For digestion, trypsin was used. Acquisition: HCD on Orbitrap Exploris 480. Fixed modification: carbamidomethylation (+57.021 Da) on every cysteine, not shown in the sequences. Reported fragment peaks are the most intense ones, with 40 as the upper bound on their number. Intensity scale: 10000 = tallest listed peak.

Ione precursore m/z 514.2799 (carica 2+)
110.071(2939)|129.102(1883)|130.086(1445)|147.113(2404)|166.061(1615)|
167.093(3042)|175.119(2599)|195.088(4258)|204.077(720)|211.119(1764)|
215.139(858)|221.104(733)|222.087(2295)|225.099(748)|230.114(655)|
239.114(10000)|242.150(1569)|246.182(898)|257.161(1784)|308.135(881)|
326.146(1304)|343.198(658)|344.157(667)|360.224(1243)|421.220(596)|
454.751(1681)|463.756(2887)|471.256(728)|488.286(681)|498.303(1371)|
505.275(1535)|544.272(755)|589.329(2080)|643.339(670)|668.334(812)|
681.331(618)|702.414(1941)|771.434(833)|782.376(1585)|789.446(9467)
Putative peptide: THSLTQNVK 99%
Mods: none
Molecular formula: C43H74N14O15
Calculated monoisotopic mass: 1026.5458 Da
Explained intensity: 72%
Backbone bonds with an ion: 8 of 8
Observed mass: 1026.545 Da
Peptide ends: one end was not made by the enzyme
Residues whose order the peaks leave open: none
Peak identities:
- imm(H), 110.071
- y(1)-H2O, 129.102
- y(1)-NH3, 130.086
- y(1), 147.113
- a(2), 211.119
- int(LT), 215.139
- b(2)-H2O, 221.104
- int(HS), 225.099
- int(TQ), 230.114
- b(2), 239.114
- y(2), 246.182
- b(3)-H2O, 308.135
- b(3), 326.146
- y(3)-NH3, 343.198
- int(TQN), 344.157
- y(3), 360.224
- b(4)-H2O, 421.220
- y(8)-H2O²⁺, 454.751
- y(8)²⁺, 463.756
- y(4)-NH3, 471.256
- y(4), 488.286
- prec-H2O²⁺, 505.275
- y(5), 589.329
- b(6), 668.334
- y(6), 702.414
- y(7)-H2O, 771.434
- b(7), 782.376
- y(7), 789.446